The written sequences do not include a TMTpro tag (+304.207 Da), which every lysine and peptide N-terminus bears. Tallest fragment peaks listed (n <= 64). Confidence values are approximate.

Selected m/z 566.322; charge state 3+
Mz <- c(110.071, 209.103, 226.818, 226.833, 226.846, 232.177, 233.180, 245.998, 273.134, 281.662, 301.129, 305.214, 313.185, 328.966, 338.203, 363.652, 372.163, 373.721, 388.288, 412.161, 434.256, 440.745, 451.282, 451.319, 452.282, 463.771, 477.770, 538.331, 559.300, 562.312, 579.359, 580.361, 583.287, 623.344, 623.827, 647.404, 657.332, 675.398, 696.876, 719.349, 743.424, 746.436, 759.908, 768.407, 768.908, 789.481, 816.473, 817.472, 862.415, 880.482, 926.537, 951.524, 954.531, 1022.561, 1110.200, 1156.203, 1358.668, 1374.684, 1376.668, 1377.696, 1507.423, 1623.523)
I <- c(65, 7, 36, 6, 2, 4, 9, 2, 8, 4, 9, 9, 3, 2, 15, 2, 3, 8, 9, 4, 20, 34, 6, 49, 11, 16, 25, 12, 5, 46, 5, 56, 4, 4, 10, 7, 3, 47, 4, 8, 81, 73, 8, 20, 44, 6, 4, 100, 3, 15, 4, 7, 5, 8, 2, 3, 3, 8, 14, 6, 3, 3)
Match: EQLAAHYEK
Confidence: 99%
Chemical formula: C64[13C]14H123N15[15N]4O22
Calculated monoisotopic mass: 1695.9441 Da
Bond coverage: 8 of 8
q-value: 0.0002
Source protein: Adventurous gliding motility protein U (Bd0417, Q6MQP3)
Neutral mass: 1695.944 Da
Stretches of unproven order: none
Ions assigned: b(5) = 817.472, y(3) = 743.424, b(4) = 746.436, imm. H = 110.071, y(2) = 580.361, y(1) = 451.319, b(3) = 675.398, b(2) = 562.312, y(4)++ = 440.745, b(6)++ = 477.770, b(1) = 434.256, y(4) = 880.482, b(8)++ = 623.827, int. HY = 301.129, tag ion = 305.214, y(6) = 1022.561, int. HY-CO = 273.134, int. AH = 209.103, y(5) = 951.524, a(3) = 647.404, a(5) = 789.481, b(6) = 954.531, b(7)++ = 559.300, y(8)-H2O++ = 623.344, a(6) = 926.537, int. AHY = 372.163, int. QLA = 313.185

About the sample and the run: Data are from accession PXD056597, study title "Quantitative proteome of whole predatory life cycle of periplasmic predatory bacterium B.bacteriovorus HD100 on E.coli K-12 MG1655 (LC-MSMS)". This sample is of Bdellovibrio bacteriovorus HD100 origin. Proteolytic enzyme: trypsin. The spectra were recorded on Orbitrap Fusion Lumos.